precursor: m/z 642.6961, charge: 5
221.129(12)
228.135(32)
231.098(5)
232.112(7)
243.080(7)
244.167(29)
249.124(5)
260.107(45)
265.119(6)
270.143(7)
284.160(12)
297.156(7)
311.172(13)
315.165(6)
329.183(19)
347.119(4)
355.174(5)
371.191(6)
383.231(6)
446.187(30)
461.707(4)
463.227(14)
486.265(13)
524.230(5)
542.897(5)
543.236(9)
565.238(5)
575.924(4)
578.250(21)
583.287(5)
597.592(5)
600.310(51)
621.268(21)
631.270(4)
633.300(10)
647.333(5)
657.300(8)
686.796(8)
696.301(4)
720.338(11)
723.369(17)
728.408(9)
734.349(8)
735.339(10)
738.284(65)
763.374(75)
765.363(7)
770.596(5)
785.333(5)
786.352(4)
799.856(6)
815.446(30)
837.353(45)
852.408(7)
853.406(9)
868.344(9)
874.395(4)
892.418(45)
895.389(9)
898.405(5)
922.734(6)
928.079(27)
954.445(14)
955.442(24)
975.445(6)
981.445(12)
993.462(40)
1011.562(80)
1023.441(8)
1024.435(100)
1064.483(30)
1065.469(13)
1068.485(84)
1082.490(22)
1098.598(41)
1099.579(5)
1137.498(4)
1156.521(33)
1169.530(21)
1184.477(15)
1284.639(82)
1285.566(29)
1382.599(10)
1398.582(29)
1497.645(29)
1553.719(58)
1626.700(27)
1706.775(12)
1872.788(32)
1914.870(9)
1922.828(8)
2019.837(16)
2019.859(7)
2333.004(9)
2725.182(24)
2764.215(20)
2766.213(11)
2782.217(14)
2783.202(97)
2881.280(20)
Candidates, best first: {"INTVGPTGHDSTDAHGQHVEYTEYNNQPK": "confident, 99%"}
Theoretical neutral mass: 3208.4446 Da
Precursor mass error: -0.1 ppm
Matched intensity: 29%
Bond coverage: 15 of 28
From protein: Fibronectin (fn1b, A2CEW3)
Protein positions: 2131-2159
Taxon: Danio rerio
Measured neutral mass: 3208.444 Da
Order not fixed by the main ion series: I1-N2, P6-H9, D10-D13, A14-H15, G16-V19, N26-Q27, P28-K29
What each peak is: b2 at 228.135, y2 at 244.167, int NTV-H2O at 297.156, b3-H2O at 311.172, int NTV at 315.165, b3 at 329.183, y4 at 486.265, y5-NH3 at 583.287, y5 at 600.310, b8-NH3 at 723.369, y6 at 763.374, y7-H2O at 874.395, y7 at 892.418, y25³⁺ at 928.079, b19-NH3²⁺ at 954.445, b10-NH3 at 975.445, y8 at 993.462, y9 at 1156.521, y10 at 1285.566, y25-H2O²⁺ at 1382.599, y14 at 1706.775, y16 at 1914.870, y20 at 2333.004, y24 at 2725.182, y25-H2O at 2764.215, y25 at 2782.217, y26 at 2881.280

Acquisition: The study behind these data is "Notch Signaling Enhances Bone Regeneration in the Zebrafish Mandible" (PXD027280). Sampled organism(s): Danio rerio. Sample conditions: material: regenerating mandible tissue. The peptides result from digestion with trypsin. Measurements were performed with Q Exactive HF as the instrument. Peaks come from MaxQuant's processed lists, in which most multiply charged fragments are given as 1+.